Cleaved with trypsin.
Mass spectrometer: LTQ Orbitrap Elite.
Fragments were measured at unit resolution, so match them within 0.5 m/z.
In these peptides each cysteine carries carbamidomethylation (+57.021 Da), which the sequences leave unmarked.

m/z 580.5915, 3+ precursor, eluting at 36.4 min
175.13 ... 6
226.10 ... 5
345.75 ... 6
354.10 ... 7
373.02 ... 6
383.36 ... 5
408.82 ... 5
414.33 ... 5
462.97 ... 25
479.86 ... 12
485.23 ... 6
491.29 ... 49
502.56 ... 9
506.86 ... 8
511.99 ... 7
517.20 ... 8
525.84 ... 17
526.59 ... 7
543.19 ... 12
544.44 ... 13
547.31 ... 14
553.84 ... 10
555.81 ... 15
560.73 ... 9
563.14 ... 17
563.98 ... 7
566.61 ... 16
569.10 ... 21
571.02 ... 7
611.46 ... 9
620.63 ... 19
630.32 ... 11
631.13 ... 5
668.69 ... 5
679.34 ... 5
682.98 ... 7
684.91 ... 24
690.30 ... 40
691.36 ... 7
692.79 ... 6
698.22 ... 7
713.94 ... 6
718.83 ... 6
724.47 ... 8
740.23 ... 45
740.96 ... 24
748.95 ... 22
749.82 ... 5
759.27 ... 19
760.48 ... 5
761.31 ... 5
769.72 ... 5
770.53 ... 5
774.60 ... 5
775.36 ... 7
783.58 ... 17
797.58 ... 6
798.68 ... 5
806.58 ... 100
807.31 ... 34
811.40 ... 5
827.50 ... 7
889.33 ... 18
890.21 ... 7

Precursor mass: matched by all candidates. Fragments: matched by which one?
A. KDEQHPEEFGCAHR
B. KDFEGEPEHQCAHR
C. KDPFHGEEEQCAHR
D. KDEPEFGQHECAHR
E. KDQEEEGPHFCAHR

Final answer: E, KDQEEEGPHFCAHR.

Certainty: 0.99
Marked peaks: {"y1 +R": 175.13, "y3 +AH": 383.36, "y4 +C": 543.19, "y5 +F": 690.30, "y6 +H": 827.50, "y7++ +P": 462.97, "y8++ +G": 491.29, "y9++ +E": 555.81, "y10++ +E": 620.63, "y11++ +E": 684.91, "y12++ +Q": 748.95, "y13++ +D": 806.58, "b5": 630.32, "b6 +E": 759.27, "b7++ +G": 408.82, "b9++ +PH": 525.84, "b11++ +FC": 679.34, "b13++ +AH": 783.58, "y10-H2O++": 611.46, "b2-H2O": 226.10, "b3-H2O": 354.10, "b5 isotope": 631.13, "y5 isotope": 691.36}